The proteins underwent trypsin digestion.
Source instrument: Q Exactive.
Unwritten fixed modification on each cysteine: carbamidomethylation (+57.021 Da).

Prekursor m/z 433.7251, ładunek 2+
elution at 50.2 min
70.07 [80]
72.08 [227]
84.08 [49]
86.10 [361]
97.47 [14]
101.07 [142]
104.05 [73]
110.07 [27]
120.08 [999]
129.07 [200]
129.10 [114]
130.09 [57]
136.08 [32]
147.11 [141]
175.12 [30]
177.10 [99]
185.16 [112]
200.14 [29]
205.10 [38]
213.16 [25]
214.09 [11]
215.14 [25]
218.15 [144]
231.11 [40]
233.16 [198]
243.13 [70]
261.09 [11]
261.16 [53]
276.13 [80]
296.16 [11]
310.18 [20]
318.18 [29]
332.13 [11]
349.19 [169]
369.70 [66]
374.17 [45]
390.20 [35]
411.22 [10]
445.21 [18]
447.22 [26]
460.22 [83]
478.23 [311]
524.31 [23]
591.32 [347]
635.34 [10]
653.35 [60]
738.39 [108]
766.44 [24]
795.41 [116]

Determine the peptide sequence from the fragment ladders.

Since the precursor at m/z 433.7251 has charge 2+, its neutral mass is 865.436 Da.

In the y series, reading runs from the C-terminus and begins at water plus a proton (19.018):
y1 147.11: +128.09 = K
y2 218.15: +71.04 = A
y3 349.19: +131.04 = M
y4 478.23: +129.04 = E
y5 591.32: +113.09 = L/I
y6 738.39: +147.07 = F
y7 795.41: +57.02 = G
From the last y ion to the intact peptide (MH+): 71.03 = A

Beginning at a proton (1.007), read the b ions from the N-terminus:
b? 129.07: +128.06 = a gap consistent with Q, or A + G
b? 276.13: +147.06 = F

Spectrum assigned to AGFIEMAK (calc. 865.437 Da). Caveat: nothing in these steps tells L from I.

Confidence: firm
Assignments:
84.08  Imm-K-NH3
86.10  Imm-L/I
101.07  a_2
104.05  Imm-M
120.08  Imm-F
129.07  b_2
129.10  y_1-H2O
130.09  y_1-NH3
147.11  y_1
177.10  internal GF-CO
200.14  y_2-H2O
205.10  internal GF
215.14  internal IE-CO
218.15  y_2
233.16  internal FI-CO
243.13  internal IE
261.09  internal EM
261.16  internal FI
276.13  b_3
296.16  y_5²⁺
318.18  internal GFI
332.13  internal EMA
349.19  y_3
369.70  y_6²⁺
374.17  internal IEM
390.20  internal FIE
445.21  internal IEMA
447.22  internal GFIE
460.22  y_4-H2O
478.23  y_4
591.32  y_5
738.39  y_6
795.41  y_7
Further peaks fit a co-eluting peptide: VLELTYK (2+, m/z 433.26): b_2 213.16, y_2 310.18, y_3 411.22, y_4 524.31, y_5 653.35, y_6 766.44